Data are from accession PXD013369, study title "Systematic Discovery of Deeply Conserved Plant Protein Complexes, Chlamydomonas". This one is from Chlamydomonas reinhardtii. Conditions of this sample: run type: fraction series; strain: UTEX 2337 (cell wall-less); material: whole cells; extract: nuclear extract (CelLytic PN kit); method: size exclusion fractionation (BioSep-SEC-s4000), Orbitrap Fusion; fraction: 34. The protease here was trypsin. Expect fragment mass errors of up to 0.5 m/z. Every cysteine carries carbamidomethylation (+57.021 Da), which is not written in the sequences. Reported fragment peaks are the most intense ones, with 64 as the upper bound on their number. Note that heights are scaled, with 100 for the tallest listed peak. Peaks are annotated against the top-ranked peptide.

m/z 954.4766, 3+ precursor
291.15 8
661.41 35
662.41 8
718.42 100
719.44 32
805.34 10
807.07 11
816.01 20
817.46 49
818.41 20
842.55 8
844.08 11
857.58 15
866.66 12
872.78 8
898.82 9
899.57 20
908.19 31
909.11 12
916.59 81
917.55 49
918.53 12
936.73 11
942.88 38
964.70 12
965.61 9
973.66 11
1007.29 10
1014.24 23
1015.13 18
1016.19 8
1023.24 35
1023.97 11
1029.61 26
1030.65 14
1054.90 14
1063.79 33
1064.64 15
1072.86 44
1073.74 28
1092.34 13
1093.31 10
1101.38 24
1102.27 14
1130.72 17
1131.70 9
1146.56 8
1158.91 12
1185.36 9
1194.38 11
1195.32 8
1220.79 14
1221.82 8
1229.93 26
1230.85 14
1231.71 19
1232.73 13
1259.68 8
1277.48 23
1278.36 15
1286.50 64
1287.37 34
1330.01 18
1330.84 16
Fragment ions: y(3) (291.15), y(7) (661.41), y(8) (718.42), y(9) (817.46), y(10) (916.59), y(11) (1029.61), y(12) (1130.72), y(13) (1231.71), b(10) (1146.56), b(11) (1259.68), b(16)²⁺ (866.66), b(18)²⁺ (973.66), b(19)²⁺ (1023.24), b(20)²⁺ (1072.86), b(21)²⁺ (1101.38), b(22)²⁺ (1158.91), b(23)²⁺ (1194.38), b(24)²⁺ (1229.93), b(25)²⁺ (1286.50), b(26)²⁺ (1330.01), y(10)-NH3 (899.57), b(15)-H2O²⁺ (807.07), b(16)-H2O²⁺ (857.58), b(17)-H2O²⁺ (908.19), b(18)-H2O²⁺ (964.70), b(19)-H2O²⁺ (1014.24), b(20)-H2O²⁺ (1063.79), b(24)-H2O²⁺ (1220.79), b(15)²⁺ or y(24)³⁺ (816.01), y(7) isotope (662.41), y(8) isotope (719.44), y(9) isotope (818.41), y(10) isotope (917.55), y(11) isotope (1030.65), y(12) isotope (1131.70), y(13) isotope (1232.73)
Possible peptides: {"IDMGCHIDGFIATQATTIVVGDAAISGK": "90%"}
Formula: C123H201N33O41S2 | Intensity explained: 70% | Bond coverage: 14 of 27 | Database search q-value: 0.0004 | Residues whose order the peaks leave open: I1-F10, A12-A15, G27-K28